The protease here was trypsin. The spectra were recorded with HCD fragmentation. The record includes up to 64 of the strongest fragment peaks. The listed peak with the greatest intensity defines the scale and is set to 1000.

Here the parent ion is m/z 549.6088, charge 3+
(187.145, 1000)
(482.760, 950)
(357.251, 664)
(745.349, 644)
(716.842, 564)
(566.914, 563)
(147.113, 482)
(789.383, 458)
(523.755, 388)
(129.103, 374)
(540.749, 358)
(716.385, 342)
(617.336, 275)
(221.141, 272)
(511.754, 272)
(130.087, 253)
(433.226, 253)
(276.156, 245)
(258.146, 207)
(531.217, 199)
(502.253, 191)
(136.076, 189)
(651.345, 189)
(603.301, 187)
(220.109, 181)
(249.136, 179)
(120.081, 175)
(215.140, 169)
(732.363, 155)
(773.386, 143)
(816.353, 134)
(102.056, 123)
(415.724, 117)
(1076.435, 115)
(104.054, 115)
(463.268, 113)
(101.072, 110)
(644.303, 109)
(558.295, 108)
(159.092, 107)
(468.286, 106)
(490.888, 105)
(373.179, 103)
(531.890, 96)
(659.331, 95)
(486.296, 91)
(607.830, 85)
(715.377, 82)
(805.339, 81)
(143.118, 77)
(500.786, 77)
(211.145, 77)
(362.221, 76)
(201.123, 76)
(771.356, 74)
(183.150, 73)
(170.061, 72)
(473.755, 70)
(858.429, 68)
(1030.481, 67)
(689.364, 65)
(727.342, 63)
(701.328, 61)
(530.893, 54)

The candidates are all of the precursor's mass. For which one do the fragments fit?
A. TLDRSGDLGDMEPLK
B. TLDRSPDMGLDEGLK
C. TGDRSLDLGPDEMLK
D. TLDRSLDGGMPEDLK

Candidate A.

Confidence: very high, 99%
Explained peaks: immonium E 102.056; immonium M 104.054; y1-H2O 129.103; y1-NH3 130.087; y1 147.113; PL-CO internal 183.150; a2 187.145; PL internal 211.145; b2 215.140; y3 357.251; b7++ 373.179; y4-H2O 468.286; y4 486.296; y5 617.336; y12++ 659.331; y13++ 716.842; b7-H2O 727.342; y6 732.363; b7 745.349; y14++ 773.386; y7 789.383; b8 858.429; b10 1030.481